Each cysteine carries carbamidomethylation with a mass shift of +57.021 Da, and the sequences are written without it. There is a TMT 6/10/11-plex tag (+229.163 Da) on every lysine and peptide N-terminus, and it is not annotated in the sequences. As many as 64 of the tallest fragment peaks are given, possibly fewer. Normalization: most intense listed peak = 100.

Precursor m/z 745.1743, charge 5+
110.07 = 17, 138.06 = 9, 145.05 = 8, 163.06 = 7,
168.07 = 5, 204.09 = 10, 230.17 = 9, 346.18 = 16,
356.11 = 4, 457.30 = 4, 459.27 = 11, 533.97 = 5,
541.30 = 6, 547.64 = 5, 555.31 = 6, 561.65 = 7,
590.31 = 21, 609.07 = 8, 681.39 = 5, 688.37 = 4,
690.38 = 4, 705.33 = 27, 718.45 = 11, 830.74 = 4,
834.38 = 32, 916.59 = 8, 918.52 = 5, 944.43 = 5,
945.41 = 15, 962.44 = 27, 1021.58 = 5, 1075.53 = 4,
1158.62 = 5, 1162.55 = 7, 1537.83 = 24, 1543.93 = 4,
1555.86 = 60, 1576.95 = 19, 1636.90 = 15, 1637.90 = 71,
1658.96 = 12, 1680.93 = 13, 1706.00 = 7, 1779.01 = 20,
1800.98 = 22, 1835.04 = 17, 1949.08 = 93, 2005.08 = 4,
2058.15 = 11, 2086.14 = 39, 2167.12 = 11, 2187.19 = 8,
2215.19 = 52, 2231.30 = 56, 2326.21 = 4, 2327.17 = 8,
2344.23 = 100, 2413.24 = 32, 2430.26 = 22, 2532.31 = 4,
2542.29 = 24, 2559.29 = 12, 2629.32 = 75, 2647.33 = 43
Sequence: KLTDTSKDEENHEESESLQEDMLGNR [very strong]
PTMs: only the fixed ones
Molecular formula: C145[13C]12H256N39[15N]3O59S
Mass error: -0.2 ppm
Bond coverage: 16 of 25
From protein: Cell division cycle and apoptosis regulator protein 1 (CCAR1, Q8IX12)
Protein positions: 978-1003
Observed mass: 3720.835 Da
Fragment assignments: Imm-H = 110.07, tag ion = 230.17, y(3) = 346.18, y(4) = 459.27, y(5) = 590.31, y(6) = 705.33, y(7) = 834.38, b(4) = 916.59, y(8)-NH3 = 945.41, y(8) = 962.44, y(9) = 1075.53, y(10) = 1162.55, b(8) = 1576.95, b(9) = 1706.00, b(10) = 1835.04, b(11) = 1949.08, a(12) = 2058.15, b(12) = 2086.14, a(13) = 2187.19, b(13) = 2215.19, b(14)-H2O = 2326.21, b(14) = 2344.23, b(15)-H2O = 2413.24, b(16)-H2O = 2542.29, b(17)-H2O = 2629.32, b(17) = 2647.33

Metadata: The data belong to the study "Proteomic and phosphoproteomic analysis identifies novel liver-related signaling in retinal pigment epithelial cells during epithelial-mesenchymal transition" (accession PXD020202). The analysed material came from Homo sapiens. Conditions of this sample: strain: hiPSC-derived retinal pigment epithelium (from IMR-90 fibroblast iPSCs); material: cells. Enzyme: trypsin. Note that the instrument was Q Exactive. Fragment peaks have been charge-reduced to 1+ wherever their charge could be determined.